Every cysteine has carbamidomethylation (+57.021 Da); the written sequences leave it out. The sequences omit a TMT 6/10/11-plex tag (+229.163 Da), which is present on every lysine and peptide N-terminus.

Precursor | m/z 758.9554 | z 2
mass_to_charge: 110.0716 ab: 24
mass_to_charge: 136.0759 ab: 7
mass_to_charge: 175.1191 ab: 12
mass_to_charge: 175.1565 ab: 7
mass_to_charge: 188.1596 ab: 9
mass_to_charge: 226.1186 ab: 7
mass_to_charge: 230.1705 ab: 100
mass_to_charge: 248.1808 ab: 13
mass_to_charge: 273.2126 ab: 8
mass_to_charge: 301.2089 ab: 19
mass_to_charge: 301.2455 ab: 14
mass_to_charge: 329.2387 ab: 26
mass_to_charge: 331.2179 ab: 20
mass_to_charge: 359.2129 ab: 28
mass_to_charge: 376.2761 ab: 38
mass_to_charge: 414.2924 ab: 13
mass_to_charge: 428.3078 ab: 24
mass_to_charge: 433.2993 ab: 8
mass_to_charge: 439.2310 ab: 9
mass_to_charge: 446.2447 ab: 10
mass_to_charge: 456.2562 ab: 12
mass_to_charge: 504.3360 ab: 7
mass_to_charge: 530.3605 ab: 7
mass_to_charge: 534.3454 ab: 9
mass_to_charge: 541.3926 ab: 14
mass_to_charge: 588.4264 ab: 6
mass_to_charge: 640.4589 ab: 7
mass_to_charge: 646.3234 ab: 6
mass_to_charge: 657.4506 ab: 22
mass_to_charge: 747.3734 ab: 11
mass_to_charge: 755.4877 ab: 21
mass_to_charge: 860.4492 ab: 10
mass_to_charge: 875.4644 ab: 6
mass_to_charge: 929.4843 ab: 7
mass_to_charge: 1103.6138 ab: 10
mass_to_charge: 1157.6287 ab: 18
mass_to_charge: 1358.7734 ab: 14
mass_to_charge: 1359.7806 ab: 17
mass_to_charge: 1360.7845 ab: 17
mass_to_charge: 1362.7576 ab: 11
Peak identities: 230.1705 cleaved tag | 331.2179 b1 | 376.2761 y1 | 446.2447 b2 | 646.3234 b4 | 657.4506 y4 | 747.3734 b5 | 860.4492 b6
Top candidate: TDAETLPALK [0.99]
Formula: C62[13C]8H119N13[15N]2O21
Bonds covered: 6 of 9
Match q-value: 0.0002
From protein: Bifunctional 3'-phosphoadenosine 5'-phosphosulfate synthase 1 (PAPSS1, O43252)
Observed mass: 1515.896 Da
Residues the ladder does not order: A3-E4, P7-L9
Looks chimeric with: VVIVDPETGK [z=2] - 428.3078 b2 | 433.2993 y2 | 534.3454 y3 | 541.3926 b3 | 640.4589 b4 | 755.4877 b5 | 875.4644 y6

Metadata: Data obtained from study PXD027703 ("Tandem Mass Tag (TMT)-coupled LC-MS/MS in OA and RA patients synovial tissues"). Derived from Homo sapiens. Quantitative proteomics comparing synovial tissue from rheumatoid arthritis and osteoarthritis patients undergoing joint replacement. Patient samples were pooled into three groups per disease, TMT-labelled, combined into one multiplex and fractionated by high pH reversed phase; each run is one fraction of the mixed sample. The sample: run type: fraction series; material: synovial tissue; mixed groups: rheumatoid arthritis pools and osteoarthritis pools; extract: high pH reversed-phase peptide fraction. The proteins underwent trypsin digestion. Acquisition: HCD on Q Exactive.